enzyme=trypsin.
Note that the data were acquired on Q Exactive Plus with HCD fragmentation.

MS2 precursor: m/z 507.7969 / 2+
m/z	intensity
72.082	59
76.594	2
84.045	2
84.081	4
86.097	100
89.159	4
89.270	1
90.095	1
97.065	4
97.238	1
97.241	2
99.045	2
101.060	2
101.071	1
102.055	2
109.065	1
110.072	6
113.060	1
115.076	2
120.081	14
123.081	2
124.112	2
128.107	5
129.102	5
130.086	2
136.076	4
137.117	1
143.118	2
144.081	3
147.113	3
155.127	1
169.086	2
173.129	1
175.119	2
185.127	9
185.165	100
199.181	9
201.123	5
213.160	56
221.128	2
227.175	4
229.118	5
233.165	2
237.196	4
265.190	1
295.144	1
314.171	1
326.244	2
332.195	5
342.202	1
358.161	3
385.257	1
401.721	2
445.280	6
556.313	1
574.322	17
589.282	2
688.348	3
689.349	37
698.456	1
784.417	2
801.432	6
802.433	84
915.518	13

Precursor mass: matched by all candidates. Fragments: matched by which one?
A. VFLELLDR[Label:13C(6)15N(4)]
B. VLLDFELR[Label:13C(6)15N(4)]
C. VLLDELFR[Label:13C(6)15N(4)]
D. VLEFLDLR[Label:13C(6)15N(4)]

C fits best. Count of matched b and y ions: 2 for A, 8 for B, 10 for C and 6 for D.

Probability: 99%
Interpreted peaks:
- y1, 185.127
- y2, 332.195
- y3, 445.280
- y4, 574.322
- y5, 689.349
- y6, 802.433
- y6^2+, 401.721
- y7, 915.518
- b2, 213.160
- b3, 326.244
- y4-H2O, 556.313
- y6-H2O, 784.417
- a2, 185.165
- LL-CO internal, 199.181
- LD-CO internal, 201.123
- LL internal, 227.175
- LD internal, 229.118
- LLD internal, 342.202
- LDE internal, 358.161
- Imm-V, 72.082
- Imm-E-H2O, 84.045
- Imm-L/I, 86.097
- Imm-E, 102.055
- Imm-F, 120.081